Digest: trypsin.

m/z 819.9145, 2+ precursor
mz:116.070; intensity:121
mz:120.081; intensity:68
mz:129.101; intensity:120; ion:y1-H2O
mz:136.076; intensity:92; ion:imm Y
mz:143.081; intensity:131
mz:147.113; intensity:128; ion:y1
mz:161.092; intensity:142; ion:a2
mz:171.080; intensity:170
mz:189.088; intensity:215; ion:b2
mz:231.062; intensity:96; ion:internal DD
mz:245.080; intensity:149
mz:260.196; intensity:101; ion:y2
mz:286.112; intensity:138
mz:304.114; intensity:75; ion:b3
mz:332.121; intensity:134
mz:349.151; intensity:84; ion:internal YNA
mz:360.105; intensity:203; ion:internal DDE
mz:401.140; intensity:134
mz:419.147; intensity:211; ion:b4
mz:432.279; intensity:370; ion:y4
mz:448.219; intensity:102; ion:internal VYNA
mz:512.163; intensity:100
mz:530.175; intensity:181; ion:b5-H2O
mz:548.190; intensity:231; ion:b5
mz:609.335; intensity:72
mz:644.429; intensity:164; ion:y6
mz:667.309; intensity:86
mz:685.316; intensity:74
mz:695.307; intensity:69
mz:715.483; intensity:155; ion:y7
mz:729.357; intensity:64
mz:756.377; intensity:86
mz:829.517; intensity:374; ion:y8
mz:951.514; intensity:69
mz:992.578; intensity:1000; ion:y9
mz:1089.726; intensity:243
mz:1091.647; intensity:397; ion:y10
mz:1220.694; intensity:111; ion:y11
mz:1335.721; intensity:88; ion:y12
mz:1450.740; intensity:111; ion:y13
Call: STDDEVYNAVITALK
ID confidence: 99%
Monoisotopic mass: 1637.8148 Da; Error: -0.2 ppm; Matched intensity: 71%; Bonds covered: 11 of 14; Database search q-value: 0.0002; Observed mass: 1637.814 Da; Residues whose order the peaks leave open: S1-T2, V10-I11, T12-A13